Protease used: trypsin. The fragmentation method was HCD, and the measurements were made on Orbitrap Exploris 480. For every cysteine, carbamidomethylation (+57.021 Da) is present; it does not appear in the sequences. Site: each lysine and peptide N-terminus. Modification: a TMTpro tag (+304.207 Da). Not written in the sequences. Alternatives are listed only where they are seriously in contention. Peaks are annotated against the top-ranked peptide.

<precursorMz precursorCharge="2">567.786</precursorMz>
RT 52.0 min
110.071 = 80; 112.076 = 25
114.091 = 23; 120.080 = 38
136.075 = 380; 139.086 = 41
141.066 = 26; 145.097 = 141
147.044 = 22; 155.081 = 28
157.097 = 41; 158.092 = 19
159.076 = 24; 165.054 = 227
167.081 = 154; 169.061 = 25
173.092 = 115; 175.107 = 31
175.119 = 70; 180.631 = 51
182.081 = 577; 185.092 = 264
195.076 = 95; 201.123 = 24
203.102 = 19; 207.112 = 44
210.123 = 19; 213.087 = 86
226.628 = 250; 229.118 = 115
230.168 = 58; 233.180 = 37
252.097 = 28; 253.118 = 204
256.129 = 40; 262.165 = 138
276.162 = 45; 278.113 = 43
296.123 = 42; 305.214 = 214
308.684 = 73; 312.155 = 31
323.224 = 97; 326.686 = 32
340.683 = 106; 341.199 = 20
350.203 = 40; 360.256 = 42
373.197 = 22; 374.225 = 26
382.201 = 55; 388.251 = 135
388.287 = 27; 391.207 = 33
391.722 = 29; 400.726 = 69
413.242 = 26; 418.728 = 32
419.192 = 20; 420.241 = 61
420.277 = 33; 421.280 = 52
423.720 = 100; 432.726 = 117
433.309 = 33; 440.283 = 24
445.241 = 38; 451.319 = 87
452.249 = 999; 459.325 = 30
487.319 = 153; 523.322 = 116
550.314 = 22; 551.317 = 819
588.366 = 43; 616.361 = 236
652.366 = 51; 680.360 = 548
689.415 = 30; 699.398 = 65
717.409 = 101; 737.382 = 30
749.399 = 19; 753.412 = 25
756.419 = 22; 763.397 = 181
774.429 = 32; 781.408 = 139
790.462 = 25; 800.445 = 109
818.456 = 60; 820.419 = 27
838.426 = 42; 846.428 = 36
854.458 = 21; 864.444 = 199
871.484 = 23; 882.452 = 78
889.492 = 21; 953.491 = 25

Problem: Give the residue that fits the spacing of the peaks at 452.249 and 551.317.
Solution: The spacing of 99.068 matches valine (V), whose residue mass is 99.068.

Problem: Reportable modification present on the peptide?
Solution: Affirmative: oxidation on M1.

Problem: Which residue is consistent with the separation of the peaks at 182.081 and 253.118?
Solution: For a gap of 71.037, the match is alanine (A), with residue mass 71.037.

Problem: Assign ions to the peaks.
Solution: y1 +Y 182.081; y2 +A 253.118; b1 +M[+15.9949] 452.249; b2 +V 551.317; b3 +E 680.360; b4 +T 781.408; b5 +T 882.452; b6 +A 953.491; b2-CH4SO 487.319; b3-CH4SO 616.361; b4-CH4SO 717.409; b4-H2O 763.397; b5-CH4SO 818.456; b5-H2O 864.444; b6-CH4SO 889.492; a2 523.322; a3 652.366; a4 753.412; a5 854.458; int. TA-CO 145.097; int. TA-H2O 155.081; int. TA 173.092; int. TT-CO 175.107; int. TT-H2O 185.092; int. VE-CO 201.123; int. TT 203.102; int. VE 229.118; imm Y 136.075; intact tag 305.214

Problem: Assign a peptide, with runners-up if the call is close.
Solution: M[+15.9949]VETTAY, probability 0.99

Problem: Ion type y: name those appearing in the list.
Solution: y1 and y2.

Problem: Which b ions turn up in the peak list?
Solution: b1, b2, b3, b4, b5 and b6.

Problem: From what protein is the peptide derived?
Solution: Complement C5 (C5, P01031), residues 1247 to 1253; the same sequence is also encoded elsewhere (other genes: 1).

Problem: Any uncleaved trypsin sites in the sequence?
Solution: The peptide contains none.